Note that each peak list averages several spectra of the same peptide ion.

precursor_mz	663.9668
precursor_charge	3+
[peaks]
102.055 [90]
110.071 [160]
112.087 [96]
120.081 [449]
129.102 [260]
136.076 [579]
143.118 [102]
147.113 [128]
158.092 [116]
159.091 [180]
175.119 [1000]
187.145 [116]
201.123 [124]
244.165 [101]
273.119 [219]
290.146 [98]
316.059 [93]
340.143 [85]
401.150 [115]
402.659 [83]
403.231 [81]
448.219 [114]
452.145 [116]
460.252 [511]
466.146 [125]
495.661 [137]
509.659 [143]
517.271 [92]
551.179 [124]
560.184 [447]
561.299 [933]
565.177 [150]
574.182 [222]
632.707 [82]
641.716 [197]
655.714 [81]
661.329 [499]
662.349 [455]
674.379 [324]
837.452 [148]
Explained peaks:
175.119	y1 +R
290.146	y2 +D
403.231	y3 +L
460.252	y4 +G
561.299	y5 +T
674.379	y6 +L
837.452	y7 +Y
158.092	y1-NH3
273.119	y2-NH3
102.055	Imm-E
112.087	Imm-R-NH3
120.081	Imm-F
136.076	Imm-Y
Best hit: C[+57.0215]GDIFNTESEYLTGLDR
P(correct): 90%
Not ruled out: nothing close
Elemental formula: C84H128N22O32S
Monoisotopic mass: 1988.8786 Da
Order not shown by the fragments: C1-E10

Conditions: Organism: Escherichia coli. Fragmentation = HCD.